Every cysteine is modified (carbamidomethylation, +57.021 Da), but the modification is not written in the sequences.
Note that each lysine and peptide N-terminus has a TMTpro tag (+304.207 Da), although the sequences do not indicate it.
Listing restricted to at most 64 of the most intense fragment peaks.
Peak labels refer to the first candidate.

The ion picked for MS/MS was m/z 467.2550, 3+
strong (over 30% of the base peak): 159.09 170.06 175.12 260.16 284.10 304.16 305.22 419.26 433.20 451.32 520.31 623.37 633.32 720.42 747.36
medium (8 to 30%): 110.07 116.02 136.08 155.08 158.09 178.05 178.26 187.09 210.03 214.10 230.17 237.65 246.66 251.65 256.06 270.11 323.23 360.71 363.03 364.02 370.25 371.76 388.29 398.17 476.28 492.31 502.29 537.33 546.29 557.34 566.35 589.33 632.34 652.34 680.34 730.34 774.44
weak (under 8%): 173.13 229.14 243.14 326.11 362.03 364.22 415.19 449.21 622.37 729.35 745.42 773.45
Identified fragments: 270.11 is internal PGD; 305.22 is intact tag; 360.71 is y4(2+); 419.26 is b1; 451.32 is y1; 492.31 is a2; 502.29 is b2-18; 520.31 is b2; 566.35 is y2; 623.37 is y3; 652.34 is a3; 680.34 is b3; 720.42 is y4
Proposed peptide: NTCPGDK
Est. probability: 99%
Lower-ranked matches: -
Modifications: only the fixed ones | Mass error: +0.7 ppm | Bonds covered: 6 of 6 | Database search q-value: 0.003 | From protein: Serine hydroxymethyltransferase, cytosolic (Shmt1, P50431) | Location: 381-387 | Species: Mus musculus | Measured neutral mass: 1398.743 Da

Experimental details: Organism of origin: Mus musculus. Cleaved with trypsin. Fragmentation: HCD; instrument: Orbitrap Fusion Lumos.